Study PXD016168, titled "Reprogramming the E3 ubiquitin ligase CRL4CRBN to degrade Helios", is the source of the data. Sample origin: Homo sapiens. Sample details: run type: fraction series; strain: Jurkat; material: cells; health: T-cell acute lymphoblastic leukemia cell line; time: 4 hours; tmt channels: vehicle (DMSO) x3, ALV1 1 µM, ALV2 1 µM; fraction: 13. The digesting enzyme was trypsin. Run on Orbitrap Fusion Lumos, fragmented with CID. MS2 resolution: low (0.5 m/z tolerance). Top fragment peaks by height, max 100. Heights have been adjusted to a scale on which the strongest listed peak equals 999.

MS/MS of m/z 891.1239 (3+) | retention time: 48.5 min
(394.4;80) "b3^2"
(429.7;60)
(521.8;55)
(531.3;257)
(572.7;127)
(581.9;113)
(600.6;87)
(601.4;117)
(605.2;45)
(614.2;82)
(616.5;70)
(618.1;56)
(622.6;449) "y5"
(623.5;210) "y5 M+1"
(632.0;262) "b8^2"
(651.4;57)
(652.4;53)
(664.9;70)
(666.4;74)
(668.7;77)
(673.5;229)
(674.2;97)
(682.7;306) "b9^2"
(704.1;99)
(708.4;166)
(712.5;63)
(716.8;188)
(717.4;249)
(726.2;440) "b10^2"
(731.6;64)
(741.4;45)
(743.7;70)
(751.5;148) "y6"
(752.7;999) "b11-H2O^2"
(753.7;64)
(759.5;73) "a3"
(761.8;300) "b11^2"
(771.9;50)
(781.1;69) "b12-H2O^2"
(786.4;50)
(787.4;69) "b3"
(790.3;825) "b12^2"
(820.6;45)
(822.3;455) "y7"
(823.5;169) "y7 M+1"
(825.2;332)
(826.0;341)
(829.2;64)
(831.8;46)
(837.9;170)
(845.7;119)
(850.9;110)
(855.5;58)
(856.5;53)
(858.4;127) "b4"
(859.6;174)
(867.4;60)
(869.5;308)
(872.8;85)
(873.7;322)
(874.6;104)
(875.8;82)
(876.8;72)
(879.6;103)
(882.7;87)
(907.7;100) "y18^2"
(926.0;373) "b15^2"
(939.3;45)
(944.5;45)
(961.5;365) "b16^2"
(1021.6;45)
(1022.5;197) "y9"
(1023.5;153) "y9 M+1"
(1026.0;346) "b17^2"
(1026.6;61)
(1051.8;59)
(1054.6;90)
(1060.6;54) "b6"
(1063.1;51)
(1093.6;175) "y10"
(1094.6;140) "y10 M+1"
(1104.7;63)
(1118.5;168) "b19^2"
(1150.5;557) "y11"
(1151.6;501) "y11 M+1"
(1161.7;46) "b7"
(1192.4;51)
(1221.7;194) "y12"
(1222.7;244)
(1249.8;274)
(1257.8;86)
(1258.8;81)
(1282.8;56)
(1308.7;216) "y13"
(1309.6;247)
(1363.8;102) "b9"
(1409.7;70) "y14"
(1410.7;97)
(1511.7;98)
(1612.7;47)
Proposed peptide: (+229.16)-K(+229.16)AEATTTTTSAGAEAAEGQFDR
How sure: firm, 99%
Competing matches: -
Molecular formula: C106[13C]8H185N29[15N]2O42
Theoretical neutral mass: 2670.3502 Da
Mass error: -0.1 ppm
Share of listed intensity explained: 54%
Neutral mass: 2670.350 Da
Order not shown by the fragments: K1-E3, E14-A15, G18-Q19, F20-R22